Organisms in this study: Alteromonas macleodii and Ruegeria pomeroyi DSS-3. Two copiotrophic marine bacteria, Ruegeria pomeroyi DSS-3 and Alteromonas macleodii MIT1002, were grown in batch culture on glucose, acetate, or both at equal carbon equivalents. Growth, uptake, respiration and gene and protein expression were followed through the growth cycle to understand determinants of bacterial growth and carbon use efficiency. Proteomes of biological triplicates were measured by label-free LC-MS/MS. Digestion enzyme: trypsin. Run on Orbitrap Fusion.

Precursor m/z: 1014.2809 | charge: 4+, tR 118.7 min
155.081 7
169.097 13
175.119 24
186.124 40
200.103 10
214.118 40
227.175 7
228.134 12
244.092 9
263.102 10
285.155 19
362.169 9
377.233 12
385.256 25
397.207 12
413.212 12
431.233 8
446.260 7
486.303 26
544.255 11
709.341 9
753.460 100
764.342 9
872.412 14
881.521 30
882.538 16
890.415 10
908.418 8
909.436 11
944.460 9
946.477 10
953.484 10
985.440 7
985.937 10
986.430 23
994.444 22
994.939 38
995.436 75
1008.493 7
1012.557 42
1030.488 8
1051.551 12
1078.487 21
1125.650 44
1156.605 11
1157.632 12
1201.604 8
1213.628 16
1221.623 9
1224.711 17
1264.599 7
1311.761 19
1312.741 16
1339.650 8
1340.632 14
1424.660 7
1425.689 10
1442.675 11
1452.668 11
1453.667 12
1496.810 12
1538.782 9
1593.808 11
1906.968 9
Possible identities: {"NVAQMGYIQFQTRPVTAPAIDQQGQSVLMQPGLTPLR": "90%"}
PTMs: none | Monoisotopic mass: 4053.0928 Da | Precursor error: +0.4 ppm | Matched intensity: 48% | Species: Ruegeria pomeroyi
Matched peaks:
155.081,internal PG
169.097,internal AP
175.119,y1
186.124,a2
200.103,internal AQ
214.118,b2
244.092,internal DQ
285.155,b3
377.233,y7(2+)
385.256,y3
397.207,internal PAID
413.212,b4
431.233,internal SVLM
486.303,y4
544.255,b5
753.460,y7
764.342,b7
881.521,y8
953.484,b17(2+)
1012.557,y9
1125.650,y10
1224.711,y11